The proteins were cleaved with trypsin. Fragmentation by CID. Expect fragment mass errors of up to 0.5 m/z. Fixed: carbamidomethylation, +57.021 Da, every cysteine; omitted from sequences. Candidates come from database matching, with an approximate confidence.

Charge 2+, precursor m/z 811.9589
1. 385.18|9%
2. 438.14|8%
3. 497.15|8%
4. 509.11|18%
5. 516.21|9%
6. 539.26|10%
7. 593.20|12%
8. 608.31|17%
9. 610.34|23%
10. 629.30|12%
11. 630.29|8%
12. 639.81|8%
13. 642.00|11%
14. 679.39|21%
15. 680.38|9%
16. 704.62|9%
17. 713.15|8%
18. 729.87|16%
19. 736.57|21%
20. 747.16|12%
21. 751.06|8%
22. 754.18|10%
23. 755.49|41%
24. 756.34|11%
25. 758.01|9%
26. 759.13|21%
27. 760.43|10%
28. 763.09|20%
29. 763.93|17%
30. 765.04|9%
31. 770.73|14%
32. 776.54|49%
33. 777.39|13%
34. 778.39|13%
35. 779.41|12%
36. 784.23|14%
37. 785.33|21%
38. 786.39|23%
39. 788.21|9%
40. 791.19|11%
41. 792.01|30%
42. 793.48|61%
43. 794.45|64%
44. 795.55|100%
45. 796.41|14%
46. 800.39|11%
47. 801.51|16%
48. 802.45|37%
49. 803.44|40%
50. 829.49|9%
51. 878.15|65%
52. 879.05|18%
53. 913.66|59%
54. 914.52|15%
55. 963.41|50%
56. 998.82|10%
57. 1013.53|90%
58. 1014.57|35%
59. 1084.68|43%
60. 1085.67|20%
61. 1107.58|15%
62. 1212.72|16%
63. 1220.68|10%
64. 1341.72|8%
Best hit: LPADQAPTSILIQQK
Chance of being right: 90%
PTMs: none | Precursor mass error: -0.4 ppm | Intensity explained: 16% | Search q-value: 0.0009 | Observed mass: 1621.903 Da | Order not shown by the fragments: P2-A3, D4-T8, S9-I10, Q13-K15
Fragment annotation:
| m/z | ion |
|---|---|
| 385.18 | y(3)-H2O |
| 497.15 | a(5) |
| 516.21 | y(4) |
| 629.30 | y(5) |
| 755.49 | y(14)++ |
| 794.45 | b(8) |
| 803.44 | precursor-H2O++ |
| 829.49 | y(7) |
| 1107.58 | b(11) |
| 1220.68 | b(12) |
| 1341.72 | y(12) |